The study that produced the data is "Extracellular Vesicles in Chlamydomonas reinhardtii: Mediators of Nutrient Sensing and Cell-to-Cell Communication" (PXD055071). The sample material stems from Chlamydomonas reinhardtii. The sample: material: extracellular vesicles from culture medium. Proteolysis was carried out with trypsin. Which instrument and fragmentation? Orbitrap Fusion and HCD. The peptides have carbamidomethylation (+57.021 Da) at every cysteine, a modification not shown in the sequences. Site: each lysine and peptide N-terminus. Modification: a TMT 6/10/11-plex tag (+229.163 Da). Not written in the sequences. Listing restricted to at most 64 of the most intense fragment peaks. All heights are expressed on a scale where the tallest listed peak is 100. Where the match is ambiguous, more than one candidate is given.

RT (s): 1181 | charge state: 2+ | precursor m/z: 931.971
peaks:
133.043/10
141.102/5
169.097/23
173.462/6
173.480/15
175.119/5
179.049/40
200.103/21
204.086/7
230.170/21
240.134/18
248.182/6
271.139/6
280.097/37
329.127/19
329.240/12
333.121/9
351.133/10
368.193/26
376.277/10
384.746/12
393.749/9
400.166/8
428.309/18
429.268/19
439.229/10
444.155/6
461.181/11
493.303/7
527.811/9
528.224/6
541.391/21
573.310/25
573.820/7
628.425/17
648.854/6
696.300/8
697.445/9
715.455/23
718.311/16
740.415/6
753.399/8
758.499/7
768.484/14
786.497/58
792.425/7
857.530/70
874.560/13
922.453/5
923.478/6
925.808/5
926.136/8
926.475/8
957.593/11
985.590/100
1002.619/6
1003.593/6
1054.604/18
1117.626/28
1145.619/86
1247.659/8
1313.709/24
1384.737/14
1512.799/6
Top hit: VVLSSAAQCPAAQATC, 99%
Modifications: only the fixed ones | Explained intensity: 75% | Bond coverage: 14 of 15 | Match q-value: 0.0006 | Protein match: Flagellar associated protein (CHLRE_02g081050v5, A0A2K3E0J7) | Protein's organism: Chlamydomonas reinhardtii | Neutral mass: 1861.927 Da | Order not fixed by the main ion series: P10-A11
Interpreted peaks: b8+ (985.590); b9+ (1145.619); b7+ (857.530); b6+ (786.497); y1+ (179.049); y2+ (280.097); a9+ (1117.626); internal-PAAQ (368.193); b11+ (1313.709); internal-PA (169.097); b5+ (715.455); b3+ (541.391); whole tag (230.170); internal-AQ (200.103); internal-CPA (329.127); internal-PAA (240.134); b2+ (428.309); b4+ (628.425); y7+ (718.311); b6-H2O+ (768.484); b12+ (1384.737); b1+ (329.240); y4-H2O+ (461.181); a8+ (957.593); y3+ (351.133); internal-PAAQA (439.229); immonium C(cam) (133.043); b5-H2O+ (697.445); y3-H2O+ (333.121); internal-CPAA (400.166); a6+ (758.499); internal-AAQ (271.139); b13+ (1512.799); internal-PA-CO (141.102)